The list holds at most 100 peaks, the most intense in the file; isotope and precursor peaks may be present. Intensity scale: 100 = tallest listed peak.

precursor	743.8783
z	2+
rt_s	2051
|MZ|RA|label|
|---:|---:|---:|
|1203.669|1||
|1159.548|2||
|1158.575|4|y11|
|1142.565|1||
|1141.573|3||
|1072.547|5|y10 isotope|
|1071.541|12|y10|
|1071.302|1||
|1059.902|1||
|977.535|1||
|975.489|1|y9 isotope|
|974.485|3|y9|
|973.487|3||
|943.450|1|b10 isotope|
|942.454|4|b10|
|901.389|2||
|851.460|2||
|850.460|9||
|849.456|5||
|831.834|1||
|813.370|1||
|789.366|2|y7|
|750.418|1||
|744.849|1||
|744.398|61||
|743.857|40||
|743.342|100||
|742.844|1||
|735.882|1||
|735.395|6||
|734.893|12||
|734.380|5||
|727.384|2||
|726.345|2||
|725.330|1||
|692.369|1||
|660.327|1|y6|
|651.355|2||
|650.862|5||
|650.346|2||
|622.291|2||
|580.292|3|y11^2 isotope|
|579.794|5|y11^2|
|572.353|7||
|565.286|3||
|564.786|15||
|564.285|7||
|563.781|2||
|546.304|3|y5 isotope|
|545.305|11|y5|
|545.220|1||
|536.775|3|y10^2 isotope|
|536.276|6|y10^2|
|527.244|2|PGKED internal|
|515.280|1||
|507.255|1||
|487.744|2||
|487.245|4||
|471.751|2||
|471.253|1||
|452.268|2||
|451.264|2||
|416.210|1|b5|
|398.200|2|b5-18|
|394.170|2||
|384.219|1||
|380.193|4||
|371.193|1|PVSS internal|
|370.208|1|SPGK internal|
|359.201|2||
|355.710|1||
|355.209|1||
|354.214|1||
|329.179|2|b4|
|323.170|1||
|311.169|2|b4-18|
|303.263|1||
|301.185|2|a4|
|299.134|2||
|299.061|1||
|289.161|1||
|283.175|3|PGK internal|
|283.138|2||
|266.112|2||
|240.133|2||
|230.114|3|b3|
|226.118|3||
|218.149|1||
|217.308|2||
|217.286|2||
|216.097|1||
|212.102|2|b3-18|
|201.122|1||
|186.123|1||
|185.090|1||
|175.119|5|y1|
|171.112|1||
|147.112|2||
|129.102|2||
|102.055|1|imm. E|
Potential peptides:
1. AGTVSPGKEDPVSSR, probability 0.99
Mods: none; Molecular formula: C61H103N19O24; Calculated mass: 1485.7423 Da; Share of listed intensity explained: 20%; Neutral mass: 1485.742 Da; Stretches of unproven order: A1-T3, G7-K8, P11-S14

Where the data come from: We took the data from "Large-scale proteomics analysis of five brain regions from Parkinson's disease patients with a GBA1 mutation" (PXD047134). The biological material was derived from Homo sapiens. Sample conditions: material: brain tissue; clinical group: idiopathic Parkinson's disease. enzyme=trypsin. Fragmentation by HCD; spectra measured on Q Exactive HF.